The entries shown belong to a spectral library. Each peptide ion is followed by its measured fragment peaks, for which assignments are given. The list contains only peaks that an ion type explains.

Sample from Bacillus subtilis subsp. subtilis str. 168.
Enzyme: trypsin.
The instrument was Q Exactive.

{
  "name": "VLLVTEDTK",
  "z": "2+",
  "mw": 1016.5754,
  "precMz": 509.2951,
  "x": [918.515, 805.432, 787.426, 692.348, 674.341, 593.278, 575.267, 492.232, 474.219, 447.174, 445.192, 363.188, 346.125, 345.177, 326.244, 314.208, 248.161, 231.098, 230.151, 227.175, 217.082, 213.160, 203.104, 201.124, 199.181, 185.165, 147.113, 130.087, 129.102],
  "h": [6, 46, 2, 25, 2, 32, 3, 6, 2, 2, 1, 10, 8, 1, 9, 2, 24, 4, 3, 4, 1, 59, 1, 2, 5, 100, 5, 1, 6],
  "annotation": ["y8", "y7", "y7-H2O", "y6", "y6-H2O", "y5", "y5-H2O", "y4", "y4-H2O", "int(TEDT)", "int(VTED)", "y3", "int(TED)", "y3-H2O", "b3", "int(LVT)", "y2", "int(TE)", "y2-H2O", "int(LL)", "int(DT)", "b2", "int(TE-CO)", "int(VT)", "int(LL-CO)", "a2", "y1", "y1-NH3", "y1-H2O"]
}
Probability correct: 99%

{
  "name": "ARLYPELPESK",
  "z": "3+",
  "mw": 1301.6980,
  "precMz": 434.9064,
  "x": [730.389, 702.391, 573.324, 504.294, 476.300, 460.240, 442.229, 363.188, 345.178, 341.229, 324.201, 314.135, 313.234, 234.145, 230.624, 228.146, 227.103, 216.134, 211.119, 199.108, 147.113, 136.076, 130.086, 129.102, 101.108],
  "h": [93, 32, 9, 85, 22, 100, 5, 8, 13, 15, 6, 15, 3, 70, 17, 16, 43, 16, 14, 26, 20, 40, 12, 34, 3],
  "annotation": ["b6", "a6", "y5", "b4", "a4", "y4", "y4-H2O", "y3", "y3-H2O", "b3", "b3-NH3", "int(PES)", "a3", "y2", "y4^2+", "b2", "int(PE)", "y2-H2O", "b2-NH3", "int(PE-CO)", "y1", "imm. Y", "y1-NH3", "y1-H2O", "imm. K"]
}
Probability correct: 99%

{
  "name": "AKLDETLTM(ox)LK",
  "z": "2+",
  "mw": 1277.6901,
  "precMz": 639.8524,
  "x": [1278.696, 1207.651, 1079.563, 1061.564, 1015.568, 966.483, 902.483, 851.452, 787.454, 722.410, 621.365, 508.283, 444.280, 428.250, 407.232, 358.163, 343.237, 313.224, 296.199, 295.213, 260.198, 229.119, 200.139, 183.113, 147.113, 130.087, 129.102],
  "h": [9, 5, 23, 2, 21, 16, 14, 7, 3, 5, 3, 5, 3, 4, 4, 1, 2, 9, 1, 7, 4, 2, 27, 3, 6, 4, 100],
  "annotation": ["parent", "y10", "y9", "y9-H2O", "y9-CH4SO", "y8", "y8-CH4SO", "y7", "y7-CH4SO", "y6", "y5", "y4", "y4-CH4SO", "b4", "y3", "int(LDE)", "y3-CH4SO", "b3", "b3-NH3", "b3-H2O", "y2", "int(LD)", "b2", "b2-NH3", "y1", "y1-NH3", "y1-H2O"]
}
Probability correct: 99%

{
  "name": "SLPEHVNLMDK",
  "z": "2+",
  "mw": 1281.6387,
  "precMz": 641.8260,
  "x": [1082.532, 985.474, 967.468, 856.436, 719.379, 690.356, 620.308, 577.276, 532.769, 506.261, 493.245, 463.230, 393.182, 364.163, 262.141, 244.132, 237.133, 228.136, 227.103, 201.124, 199.108, 173.129, 147.113, 130.087, 129.103, 110.072, 104.053],
  "h": [100, 6, 2, 39, 10, 5, 9, 3, 2, 1, 5, 4, 4, 7, 13, 2, 2, 1, 12, 8, 10, 54, 15, 9, 14, 14, 2],
  "annotation": ["y9", "y8", "y8-H2O", "y7", "y6", "int(PEHVNL)", "y5", "int(PEHVN)", "y9-H2O^2+", "y4", "y8^2+", "int(PEHV)", "y3", "int(PEH)", "y2", "y2-H2O", "int(HV)", "int(NL)", "int(PE)", "b2", "int(PE-CO)", "a2", "y1", "y1-NH3", "y1-H2O", "imm. H", "imm. M"]
}
Probability correct: 99%